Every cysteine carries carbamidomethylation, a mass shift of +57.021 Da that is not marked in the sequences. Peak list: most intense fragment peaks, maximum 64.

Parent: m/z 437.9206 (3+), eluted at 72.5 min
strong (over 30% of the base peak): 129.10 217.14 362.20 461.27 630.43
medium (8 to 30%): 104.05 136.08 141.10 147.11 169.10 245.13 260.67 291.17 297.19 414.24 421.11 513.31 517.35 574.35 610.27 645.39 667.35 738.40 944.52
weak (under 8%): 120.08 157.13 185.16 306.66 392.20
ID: APAKPMAAIVAGSK (0.99)
PTMs: none
Theoretical neutral mass: 1310.7380 Da
Error: +1.5 ppm
Share of listed intensity explained: 68%
Bonds covered: 9 of 13
Protein: Phosphoglycerate kinase (pgk, Q88D64)
Precursor neutral mass: 1310.740 Da
Fragment ions: {"immonium M": 104.05, "y1-H2O": 129.10, "a2": 141.10, "y1": 147.11, "b2": 169.10, "y3": 291.17, "PAK internal": 297.19, "y4": 362.20, "y13^3": 414.24, "y5": 461.27, "y6": 574.35, "y7": 645.39, "b7": 667.35, "b8": 738.40, "y10": 944.52}

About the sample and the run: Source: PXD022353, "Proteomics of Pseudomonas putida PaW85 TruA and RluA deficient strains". The sample was prepared from Pseudomonas putida KT2440. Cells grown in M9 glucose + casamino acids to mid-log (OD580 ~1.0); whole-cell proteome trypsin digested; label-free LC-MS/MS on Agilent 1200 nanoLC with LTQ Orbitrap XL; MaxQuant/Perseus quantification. Experimental condition: strain: PaW85 (KT2440 isogenic); material: whole cells; genotype: wild type; medium: M9 glucose + casamino acids; time: mid-log phase. The digesting enzyme was trypsin. The data come from LTQ Orbitrap XL.